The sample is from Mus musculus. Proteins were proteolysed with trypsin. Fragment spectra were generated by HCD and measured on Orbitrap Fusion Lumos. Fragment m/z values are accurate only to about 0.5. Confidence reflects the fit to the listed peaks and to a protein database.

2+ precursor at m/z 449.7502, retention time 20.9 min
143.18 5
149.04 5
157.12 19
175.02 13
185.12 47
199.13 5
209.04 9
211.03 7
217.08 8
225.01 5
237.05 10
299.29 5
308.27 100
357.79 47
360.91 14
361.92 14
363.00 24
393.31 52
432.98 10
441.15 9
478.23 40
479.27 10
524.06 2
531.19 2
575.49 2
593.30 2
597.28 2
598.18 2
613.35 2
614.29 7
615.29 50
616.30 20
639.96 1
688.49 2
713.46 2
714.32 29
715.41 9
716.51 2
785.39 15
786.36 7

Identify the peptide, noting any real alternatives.
LAHASIMR [strong, 90%]

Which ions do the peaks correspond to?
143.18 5 unknown
149.04 5 unknown
157.12 19 a2 or y1-H2O
175.02 13 y1
185.12 47 b2
199.13 5 unknown
209.04 9 unknown
211.03 7 unknown
217.08 8 unknown
225.01 5 unknown
237.05 10 unknown
299.29 5 unknown
308.27 100 unknown
357.79 47 y6^2
360.91 14 unknown
361.92 14 unknown
363.00 24 unknown
393.31 52 y7^2 or b4
432.98 10 unknown
441.15 9 unknown
478.23 40 unknown
479.27 10 unknown
524.06 2 unknown
531.19 2 unknown
575.49 2 unknown
593.30 2 b6
597.28 2 unknown
598.18 2 unknown
613.35 2 unknown
614.29 7 unknown
615.29 50 unknown
616.30 20 unknown
639.96 1 unknown
688.49 2 unknown
713.46 2 unknown
714.32 29 y6
715.41 9 y6 M+1
716.51 2 unknown
785.39 15 y7
786.36 7 y7 M+1

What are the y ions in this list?
y1, y6 and y7.